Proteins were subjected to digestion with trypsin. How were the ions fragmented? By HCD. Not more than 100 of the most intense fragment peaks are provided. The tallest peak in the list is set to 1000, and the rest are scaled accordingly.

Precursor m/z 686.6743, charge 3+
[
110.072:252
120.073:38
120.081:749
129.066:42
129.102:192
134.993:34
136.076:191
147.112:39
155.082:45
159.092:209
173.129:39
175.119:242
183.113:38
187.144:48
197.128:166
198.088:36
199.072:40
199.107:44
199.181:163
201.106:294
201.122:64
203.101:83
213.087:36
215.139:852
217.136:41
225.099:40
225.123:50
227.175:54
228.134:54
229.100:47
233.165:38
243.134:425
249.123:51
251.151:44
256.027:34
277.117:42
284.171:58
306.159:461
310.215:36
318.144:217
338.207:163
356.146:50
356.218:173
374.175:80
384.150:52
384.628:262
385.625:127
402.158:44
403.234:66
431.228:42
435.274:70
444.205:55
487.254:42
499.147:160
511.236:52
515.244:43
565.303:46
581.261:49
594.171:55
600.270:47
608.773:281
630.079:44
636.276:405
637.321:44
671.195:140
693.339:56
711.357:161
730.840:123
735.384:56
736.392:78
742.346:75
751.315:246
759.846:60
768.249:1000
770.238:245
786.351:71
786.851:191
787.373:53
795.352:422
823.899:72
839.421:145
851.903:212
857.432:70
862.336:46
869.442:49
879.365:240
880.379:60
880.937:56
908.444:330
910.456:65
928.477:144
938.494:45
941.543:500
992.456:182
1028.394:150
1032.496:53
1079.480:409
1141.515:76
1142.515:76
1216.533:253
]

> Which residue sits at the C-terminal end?
It is arginine (R).

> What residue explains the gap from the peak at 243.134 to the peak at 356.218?
With a residue mass of 113.084, leucine or isoleucine (L/I) matches the gap of 113.084.

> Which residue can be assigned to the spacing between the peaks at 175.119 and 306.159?
Spacing 131.040 -> methionine (M), residue mass 131.040.

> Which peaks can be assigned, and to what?
- y1, 175.119
- y2, 306.159
- y5, 636.276
- y6, 751.315
- y7, 879.365
- y8, 992.456
- y9, 1079.480
- y10, 1216.533
- y10++, 608.773
- y12++, 730.840
- y13++, 795.352
- y14++, 851.903
- y15++, 908.444
- b2, 243.134
- b3, 356.218
- y7-NH3, 862.336
- y10-NH3++, 600.270
- y13-H2O++, 786.351
- y13-NH3++, 786.851
- b2-H2O, 225.123
- b3-H2O, 338.207
- a2, 215.139
- internal SI-CO, 173.129
- internal SI-H2O, 183.113
- internal IL-CO, 199.181
- internal SI, 201.122
- internal HS, 225.099
- internal IL, 227.175
- internal IH, 251.151
- internal LEM, 374.175
- internal EMIH, 511.236
- H immonium, 110.072

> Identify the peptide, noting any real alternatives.
EILLEMIHSIQN(deam)SQDMR (prob. 98%)

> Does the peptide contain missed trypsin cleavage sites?
Missed cleavages: none.